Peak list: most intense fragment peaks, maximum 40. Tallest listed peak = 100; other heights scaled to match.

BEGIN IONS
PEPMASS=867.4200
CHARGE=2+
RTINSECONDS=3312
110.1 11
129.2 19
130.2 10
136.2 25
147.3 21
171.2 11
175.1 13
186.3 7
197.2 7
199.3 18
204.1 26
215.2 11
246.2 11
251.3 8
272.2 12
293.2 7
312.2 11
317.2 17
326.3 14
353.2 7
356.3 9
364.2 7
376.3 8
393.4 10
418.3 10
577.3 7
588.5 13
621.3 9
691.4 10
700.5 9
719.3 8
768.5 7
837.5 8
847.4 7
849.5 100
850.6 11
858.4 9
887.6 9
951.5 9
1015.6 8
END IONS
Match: SSYEN[+0.9840]HQALDGLTLGK
How sure: 0.90
Chemical formula: C74H116N20O28
Mass error: -0.8 ppm
Bonds covered: 8 of 15
Measured neutral mass: 1732.825 Da
Ions assigned: 204.1 [y2], 136.2 [Y immonium], 147.3 [y1], 129.2 [y1-H2O], 317.2 [y3], 175.1 [b2], 588.5 [y6], 110.1 [H immonium], 418.3 [y4], 691.4 [a6], 858.4 [precursor-H2O++], 887.6 [y9], 719.3 [b6], 1015.6 [y10], 847.4 [b7]

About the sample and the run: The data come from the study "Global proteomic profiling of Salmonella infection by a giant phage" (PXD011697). The biological source of the sample is Salmonella phage SPN3US. Sample conditions: material: cells; medium: M9CA medium with glucose. Proteins were subjected to digestion with trypsin. Recorded on Orbitrap Fusion Lumos. Fragments were measured at unit resolution, so match them within 0.5 m/z.